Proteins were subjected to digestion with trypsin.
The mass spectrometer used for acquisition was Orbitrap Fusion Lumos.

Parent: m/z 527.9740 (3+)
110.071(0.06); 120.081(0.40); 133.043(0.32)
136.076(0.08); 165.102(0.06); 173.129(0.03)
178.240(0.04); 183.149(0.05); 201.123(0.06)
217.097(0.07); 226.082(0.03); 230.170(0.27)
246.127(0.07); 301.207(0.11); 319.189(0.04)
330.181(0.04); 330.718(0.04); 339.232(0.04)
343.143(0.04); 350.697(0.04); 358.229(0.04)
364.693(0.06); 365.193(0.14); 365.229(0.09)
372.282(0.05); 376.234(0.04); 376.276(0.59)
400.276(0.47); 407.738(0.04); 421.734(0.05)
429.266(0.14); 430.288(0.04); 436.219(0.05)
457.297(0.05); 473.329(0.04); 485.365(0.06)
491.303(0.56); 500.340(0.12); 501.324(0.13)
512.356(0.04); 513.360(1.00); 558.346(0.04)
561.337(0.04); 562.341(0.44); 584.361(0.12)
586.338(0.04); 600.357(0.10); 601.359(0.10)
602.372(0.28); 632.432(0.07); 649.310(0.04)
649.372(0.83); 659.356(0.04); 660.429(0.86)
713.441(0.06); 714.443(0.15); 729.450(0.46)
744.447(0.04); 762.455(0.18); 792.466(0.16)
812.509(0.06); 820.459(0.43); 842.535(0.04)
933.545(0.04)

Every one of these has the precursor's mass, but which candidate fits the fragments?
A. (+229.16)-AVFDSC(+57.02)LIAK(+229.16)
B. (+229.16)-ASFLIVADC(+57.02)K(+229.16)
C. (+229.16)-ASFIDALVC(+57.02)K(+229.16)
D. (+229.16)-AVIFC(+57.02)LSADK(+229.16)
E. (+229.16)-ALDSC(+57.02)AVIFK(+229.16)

Answer: D
Matched b and y ions stand at 3 for A, 2 for B, 2 for C, 11 for D and 2 for E.

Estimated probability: 99%
Peak annotations: imm(F) 120.08, imm(C(cam)) 133.04, internal LS-CO 173.13, internal LS 201.12, intact tag 230.17, b(1)+ 301.21, a(2)+ 372.28, y(1)+ 376.28, b(2)+ 400.28, a(3)+ 485.37, y(2)+ 491.30, b(3)+ 513.36, y(3)+ 562.34, a(4)+ 632.43, y(4)+ 649.37, b(4)+ 660.43, y(5)-H2O+ 744.45, y(5)+ 762.46, a(5)+ 792.47, b(5)+ 820.46, b(6)+ 933.55